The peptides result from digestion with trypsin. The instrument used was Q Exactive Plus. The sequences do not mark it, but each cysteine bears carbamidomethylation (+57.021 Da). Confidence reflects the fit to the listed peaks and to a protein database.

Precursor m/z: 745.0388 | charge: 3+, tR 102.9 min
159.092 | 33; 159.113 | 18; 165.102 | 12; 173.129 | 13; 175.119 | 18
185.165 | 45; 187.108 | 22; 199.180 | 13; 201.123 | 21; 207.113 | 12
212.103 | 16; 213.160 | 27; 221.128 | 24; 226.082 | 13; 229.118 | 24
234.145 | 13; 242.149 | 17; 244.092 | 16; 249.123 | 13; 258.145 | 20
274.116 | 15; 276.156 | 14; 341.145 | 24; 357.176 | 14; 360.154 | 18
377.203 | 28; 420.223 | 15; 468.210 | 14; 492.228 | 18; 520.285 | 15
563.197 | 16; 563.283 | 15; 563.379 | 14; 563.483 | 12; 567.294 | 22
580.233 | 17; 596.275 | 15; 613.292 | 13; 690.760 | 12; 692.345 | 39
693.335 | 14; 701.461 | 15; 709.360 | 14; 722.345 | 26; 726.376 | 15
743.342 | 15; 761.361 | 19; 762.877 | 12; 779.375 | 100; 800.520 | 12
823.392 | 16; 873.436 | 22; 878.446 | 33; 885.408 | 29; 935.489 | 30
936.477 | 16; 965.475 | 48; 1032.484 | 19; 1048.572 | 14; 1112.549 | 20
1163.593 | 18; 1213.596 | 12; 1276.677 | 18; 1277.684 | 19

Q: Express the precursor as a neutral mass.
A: 2232.095 Da, from (m/z − 1.00728) × 3.

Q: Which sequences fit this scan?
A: AGLQNELFFTFSVSSLDTEK
Chance of being right: 99%

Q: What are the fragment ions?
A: 242.15 b3, 258.15 y2-H2O, 276.16 y2, 357.18 int NEL, 377.20 y3, 492.23 y4, 613.29 b6, 692.35 y6, 726.38 b7, 761.36 y7-H2O, 779.38 y7, 873.44 b8, 878.45 y8, 965.48 y9, 1112.55 y10, 1213.60 y11

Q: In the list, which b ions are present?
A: b3, b6, b7 and b8.

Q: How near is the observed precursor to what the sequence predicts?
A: The computed m/z is 745.0390; the error is therefore -0.2 ppm.

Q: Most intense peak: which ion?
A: You are looking at y7 at m/z 779.375, which corresponds to the last 7 residues (SSLDTEK), charge 1+.